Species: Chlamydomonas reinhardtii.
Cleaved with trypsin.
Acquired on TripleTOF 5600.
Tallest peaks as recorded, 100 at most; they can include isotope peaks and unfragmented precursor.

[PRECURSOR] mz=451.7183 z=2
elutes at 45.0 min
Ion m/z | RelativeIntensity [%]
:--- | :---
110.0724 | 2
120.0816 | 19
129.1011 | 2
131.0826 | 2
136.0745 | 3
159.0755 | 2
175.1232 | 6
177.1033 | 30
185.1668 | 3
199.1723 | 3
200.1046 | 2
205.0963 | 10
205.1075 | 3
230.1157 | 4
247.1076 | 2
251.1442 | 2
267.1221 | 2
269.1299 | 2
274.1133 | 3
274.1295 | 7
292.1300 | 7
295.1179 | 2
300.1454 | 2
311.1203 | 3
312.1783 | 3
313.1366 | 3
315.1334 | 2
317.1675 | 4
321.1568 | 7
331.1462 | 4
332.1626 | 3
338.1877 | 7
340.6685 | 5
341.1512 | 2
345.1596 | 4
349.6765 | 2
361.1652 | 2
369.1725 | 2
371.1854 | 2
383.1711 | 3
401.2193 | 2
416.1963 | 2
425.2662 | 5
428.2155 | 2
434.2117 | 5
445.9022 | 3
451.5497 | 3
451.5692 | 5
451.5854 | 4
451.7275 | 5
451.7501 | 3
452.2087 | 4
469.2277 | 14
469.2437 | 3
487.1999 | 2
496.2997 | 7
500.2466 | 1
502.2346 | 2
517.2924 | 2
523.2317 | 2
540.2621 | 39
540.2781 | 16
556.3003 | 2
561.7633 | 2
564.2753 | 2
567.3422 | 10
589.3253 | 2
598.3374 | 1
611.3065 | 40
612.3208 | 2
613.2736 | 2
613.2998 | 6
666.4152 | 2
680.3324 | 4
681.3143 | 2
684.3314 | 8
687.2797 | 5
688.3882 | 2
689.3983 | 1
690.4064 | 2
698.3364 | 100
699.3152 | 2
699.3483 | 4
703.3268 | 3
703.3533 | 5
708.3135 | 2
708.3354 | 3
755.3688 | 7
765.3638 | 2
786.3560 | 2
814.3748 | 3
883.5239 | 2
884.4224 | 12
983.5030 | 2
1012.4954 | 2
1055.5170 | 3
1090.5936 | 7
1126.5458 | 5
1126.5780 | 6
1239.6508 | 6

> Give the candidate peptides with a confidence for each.
GFSAAMYR - confident

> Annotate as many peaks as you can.
120.0816 (imm F) | 136.0745 (imm Y) | 175.1232 (y1) | 177.1033 (a2) | 205.0963 (b2) | 230.1157 (internal-SAA) | 274.1133 (b3-18) | 292.1300 (b3) | 321.1568 (y2-17) | 338.1877 (y2) | 340.6685 (y6-18^2) | 341.1512 (y6-17^2) | 345.1596 (b4-18) | 349.6765 (y6^2) | 416.1963 (b5-18) | 434.2117 (b5) | 469.2277 (y3) | 523.2317 (y4-17) | 540.2621 (y4) | 611.3065 (y5) | 680.3324 (y6-18) | 681.3143 (y6-17) | 698.3364 (y6)

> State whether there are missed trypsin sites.
None were missed.